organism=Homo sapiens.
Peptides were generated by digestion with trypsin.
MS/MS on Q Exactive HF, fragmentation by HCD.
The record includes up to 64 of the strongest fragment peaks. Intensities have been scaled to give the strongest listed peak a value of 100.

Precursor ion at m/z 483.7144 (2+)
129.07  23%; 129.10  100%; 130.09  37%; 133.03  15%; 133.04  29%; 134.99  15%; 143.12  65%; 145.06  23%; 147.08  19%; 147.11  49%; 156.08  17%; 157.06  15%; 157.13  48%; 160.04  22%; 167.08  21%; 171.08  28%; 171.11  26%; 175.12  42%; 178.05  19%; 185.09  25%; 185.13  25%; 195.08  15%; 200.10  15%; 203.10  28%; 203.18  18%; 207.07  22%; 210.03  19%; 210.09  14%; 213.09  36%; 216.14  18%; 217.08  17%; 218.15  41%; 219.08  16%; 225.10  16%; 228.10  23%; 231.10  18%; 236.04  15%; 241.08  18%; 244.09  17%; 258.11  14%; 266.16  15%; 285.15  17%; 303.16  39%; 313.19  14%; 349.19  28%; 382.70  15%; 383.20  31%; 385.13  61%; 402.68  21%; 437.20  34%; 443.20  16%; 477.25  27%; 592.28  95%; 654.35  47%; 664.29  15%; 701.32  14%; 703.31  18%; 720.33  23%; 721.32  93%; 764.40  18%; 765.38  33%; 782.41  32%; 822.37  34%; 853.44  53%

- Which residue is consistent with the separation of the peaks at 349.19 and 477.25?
  They sit 128.06 apart, and that matches glutamine (Q) (residue mass 128.06).

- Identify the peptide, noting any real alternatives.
  #1 GSTEDQMAK - almost certain

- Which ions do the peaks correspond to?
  [(129.10, "y1-H2O"), (130.09, "y1-NH3"), (145.06, "b2"), (147.11, "y1"), (218.15, "y2"), (228.10, "b3-H2O"), (349.19, "y3"), (402.68, "y7-H2O++"), (477.25, "y4"), (592.28, "y5"), (703.31, "y6-H2O"), (721.32, "y6"), (822.37, "y7")]

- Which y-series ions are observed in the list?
  y1, y2, y3, y4, y5, y6 and y7.

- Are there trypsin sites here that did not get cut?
  No site was missed.

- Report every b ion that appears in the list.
  b2.